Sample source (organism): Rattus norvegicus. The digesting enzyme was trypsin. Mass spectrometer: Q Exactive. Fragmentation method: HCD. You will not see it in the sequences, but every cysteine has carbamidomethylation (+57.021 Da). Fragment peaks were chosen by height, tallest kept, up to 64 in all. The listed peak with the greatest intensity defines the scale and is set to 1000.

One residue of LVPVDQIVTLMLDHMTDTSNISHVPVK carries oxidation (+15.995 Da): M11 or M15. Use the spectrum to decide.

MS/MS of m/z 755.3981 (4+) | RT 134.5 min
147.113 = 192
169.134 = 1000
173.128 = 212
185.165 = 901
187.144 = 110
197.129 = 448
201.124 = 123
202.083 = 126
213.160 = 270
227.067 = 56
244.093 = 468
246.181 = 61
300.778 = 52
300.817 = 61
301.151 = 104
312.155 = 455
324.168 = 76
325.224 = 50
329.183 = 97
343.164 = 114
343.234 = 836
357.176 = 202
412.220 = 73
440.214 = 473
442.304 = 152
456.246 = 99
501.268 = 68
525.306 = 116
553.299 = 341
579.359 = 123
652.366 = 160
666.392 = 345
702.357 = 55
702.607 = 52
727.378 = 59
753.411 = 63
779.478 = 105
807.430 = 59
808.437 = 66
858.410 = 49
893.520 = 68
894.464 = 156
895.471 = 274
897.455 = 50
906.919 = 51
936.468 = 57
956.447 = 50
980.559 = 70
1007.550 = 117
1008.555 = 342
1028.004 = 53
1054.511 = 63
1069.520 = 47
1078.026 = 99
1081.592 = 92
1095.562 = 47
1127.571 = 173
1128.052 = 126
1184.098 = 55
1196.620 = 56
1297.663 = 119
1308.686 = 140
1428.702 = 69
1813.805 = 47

M11 fits y16^2+ at 897.455 and y13 at 1428.702; the alternative, M15, fails to. The modified site is M11, giving LVPVDQIVTLM(+15.99)LDHMTDTSNISHVPVK.

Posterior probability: 0.95
Other possibilities: LVPVDQIVTLMLDHM(+15.99)TDTSNISHVPVK (prob. 0.05)
Peak assignments (best match): y1 at 147.113; y2 at 246.181; y3 at 343.234; y4 at 442.304; y5 at 579.359; y6 at 666.392; y7 at 779.478; y8 at 893.520; y9 at 980.559; y10 at 1081.592; y11 at 1196.620; y12 at 1297.663; y13 at 1428.702; y16^2+ at 897.455; y19^2+ at 1078.026; y20^2+ at 1127.571; y21^2+ at 1184.098; y25^4+ at 702.357; b2 at 213.160; b6 at 652.366; y3-18 at 325.224; y19-17^2+ at 1069.520; y20-64^2+ at 1095.562; b19-18^2+ at 1054.511; a2 at 185.165; PVD internal at 312.155; SHV internal at 324.168; VDQ internal at 343.164; DQI internal at 357.176; PVDQ internal at 440.214; VDQI internal at 456.246; PVDQI internal at 553.299; y25^4+ 13C at 702.607